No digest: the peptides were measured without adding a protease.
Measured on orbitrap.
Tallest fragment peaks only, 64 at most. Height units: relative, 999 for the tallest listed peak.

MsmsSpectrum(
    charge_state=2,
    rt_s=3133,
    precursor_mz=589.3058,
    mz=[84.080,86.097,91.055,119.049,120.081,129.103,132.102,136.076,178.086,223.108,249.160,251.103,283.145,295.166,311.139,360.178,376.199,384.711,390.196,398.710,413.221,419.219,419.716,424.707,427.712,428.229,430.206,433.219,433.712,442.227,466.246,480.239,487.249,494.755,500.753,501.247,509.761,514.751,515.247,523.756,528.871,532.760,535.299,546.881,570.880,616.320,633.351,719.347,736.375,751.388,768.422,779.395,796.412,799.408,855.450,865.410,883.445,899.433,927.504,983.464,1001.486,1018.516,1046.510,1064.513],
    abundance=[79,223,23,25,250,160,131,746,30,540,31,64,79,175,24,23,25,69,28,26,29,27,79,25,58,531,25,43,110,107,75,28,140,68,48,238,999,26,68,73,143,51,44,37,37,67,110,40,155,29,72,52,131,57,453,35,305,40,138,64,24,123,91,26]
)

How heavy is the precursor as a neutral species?
The expression (m/z − 1.00728) × 2 evaluates to 1176.597 Da.

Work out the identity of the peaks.
y(1) +I (132.102), y(2) +Y (295.166), y(6) (799.408), y(7) +K (927.504), b(2) +SY (251.103), b(4) +KR (535.299), b(6) +SN (736.375), b(7) +F (883.445), b(8) +Y (1046.510), b(8)^2 (523.756), b(6)-17 (719.347), b(6)-17^2 (360.178), b(7)-18^2 (433.219), b(7)-17^2 (433.712), b(8)-18^2 (514.751), b(8)-17^2 (515.247), a(2) (223.108), a(7) (855.450), a(8) (1018.516), int. FY-28 (283.145), int. FY (311.139), K-17 immonium (84.080), L/I immonium (86.097), F immonium (120.081), Y immonium (136.076)

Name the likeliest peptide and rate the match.
SYKRSNFYI - 99%

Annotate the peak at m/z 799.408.
The ion y(6) gives the peak at m/z 799.408; it corresponds to the last 6 residues (RSNFYI), charge 1+.